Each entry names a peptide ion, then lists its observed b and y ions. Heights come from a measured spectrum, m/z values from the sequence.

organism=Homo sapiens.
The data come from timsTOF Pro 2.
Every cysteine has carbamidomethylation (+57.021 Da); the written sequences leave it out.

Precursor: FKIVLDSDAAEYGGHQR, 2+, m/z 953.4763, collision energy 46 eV
276.1707/6465 (b2)
303.1775/4695 (y2)
389.2547/6465 (b3)
440.2365/1361 (y3)
488.3231/10000 (b4)
497.2579/3333 (y4)
554.2794/4421 (y5)
601.4072/748 (b5)
716.4341/681 (b6)
717.3427/1904 (y6)
803.4662/681 (b7)
846.3853/1837 (y7)
917.4224/748 (y8)
918.4931/681 (b8)
988.4595/2245 (y9)
989.5302/1700 (b9)
1060.5674/1565 (b10)
1103.4865/1428 (y10)
1190.5184/1428 (y11)
1305.5454/2925 (y12)
1352.6732/1837 (b12)
1418.6295/1837 (y13)
1517.6979/1428 (y14)
1603.7751/748 (b15)
1630.7820/884 (y15)

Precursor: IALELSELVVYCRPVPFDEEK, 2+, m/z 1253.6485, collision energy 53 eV
405.1980/10000 (y3)
427.2551/10000 (b4)
756.4138/4827 (b7)
764.3461/4138 (y6)
960.4673/8276 (y8)
1439.6624/7930 (y11)
1546.8298/7588 (b13)

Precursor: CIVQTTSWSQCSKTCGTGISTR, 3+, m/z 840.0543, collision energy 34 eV
274.1220/3137 (b2)
373.1904/2484 (b3)
501.2490/1830 (b4)
533.3042/1635 (y5)
584.2930/3203 (y11++)
602.2966/2942 (b5)
634.3519/1699 (y6)
664.3083/8564 (y12++)
703.3444/3921 (b6)
728.3376/3203 (y13++)
771.8536/1569 (y14++)
834.3795/3005 (b14++)
851.4040/2810 (y8)
864.8932/2288 (y15++)
908.4092/3464 (y16++)
952.4517/5161 (y9)
958.9331/784 (y17++)
1009.4570/5425 (y18++)
1021.9401/3269 (b18++)
1073.4862/10000 (y19++)
1123.0204/7715 (y20++)
1167.5786/654 (y11)
1179.5625/2484 (y21++)